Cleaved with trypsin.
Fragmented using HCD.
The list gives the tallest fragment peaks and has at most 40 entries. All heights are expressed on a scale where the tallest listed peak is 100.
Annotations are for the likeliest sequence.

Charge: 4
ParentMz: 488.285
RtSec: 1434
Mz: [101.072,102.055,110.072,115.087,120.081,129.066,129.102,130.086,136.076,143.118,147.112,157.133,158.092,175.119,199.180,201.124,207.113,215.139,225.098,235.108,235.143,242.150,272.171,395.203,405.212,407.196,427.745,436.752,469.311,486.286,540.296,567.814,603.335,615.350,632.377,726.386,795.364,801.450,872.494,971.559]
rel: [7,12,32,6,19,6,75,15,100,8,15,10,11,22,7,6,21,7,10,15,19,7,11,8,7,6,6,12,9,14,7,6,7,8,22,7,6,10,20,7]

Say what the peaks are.
147.112 -> y1, 801.450 -> y7, 872.494 -> y8, 436.752 -> y8 2+, 971.559 -> y9, 486.286 -> y9 2+, 567.814 -> y10 2+, 603.335 -> y11 2+, 469.311 -> b4, 632.377 -> b5, 129.102 -> y1-H2O, 130.086 -> y1-NH3, 427.745 -> y8-H2O 2+, 615.350 -> b5-NH3, 207.113 -> internal AY-CO, 225.098 -> internal SH, 235.108 -> internal AY, 242.150 -> internal IQ, 405.212 -> internal IQY, 101.072 -> imm. Q, 110.072 -> imm. H, 136.076 -> imm. Y

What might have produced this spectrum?
KVIQYLAYVASSHKSKK, probability 0.99

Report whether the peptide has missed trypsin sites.
Missed cleavages: 3; C-terminal to K1, K14 and K16.

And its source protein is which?
Myosin-9 (MYH9, P35579), residues 186 to 202.